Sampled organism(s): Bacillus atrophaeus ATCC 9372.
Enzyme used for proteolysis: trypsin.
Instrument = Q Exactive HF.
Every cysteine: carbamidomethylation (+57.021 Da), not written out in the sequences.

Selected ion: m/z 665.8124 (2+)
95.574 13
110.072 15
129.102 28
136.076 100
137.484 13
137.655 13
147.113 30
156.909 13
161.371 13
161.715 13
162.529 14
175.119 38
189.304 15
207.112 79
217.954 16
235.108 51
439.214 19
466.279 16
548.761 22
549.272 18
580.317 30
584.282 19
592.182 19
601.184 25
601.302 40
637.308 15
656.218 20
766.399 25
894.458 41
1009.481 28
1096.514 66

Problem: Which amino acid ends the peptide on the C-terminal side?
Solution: That is arginine (R).

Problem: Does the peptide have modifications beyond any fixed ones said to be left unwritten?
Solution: No.

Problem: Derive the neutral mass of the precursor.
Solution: It comes to 1329.610 Da, via (m/z − 1.00728) × 2.

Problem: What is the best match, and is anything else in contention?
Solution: YASDQWNYKR
Certainty: 0.99
Alternatives: none

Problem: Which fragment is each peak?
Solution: 136.076 = Imm-Y, 175.119 = y1, 207.112 = a2, 235.108 = b2, 439.214 = y6-17^2+, 466.279 = y3, 548.761 = y8^2+, 580.317 = y4, 584.282 = y9^2+, 766.399 = y5, 894.458 = y6, 1009.481 = y7, 1096.514 = y8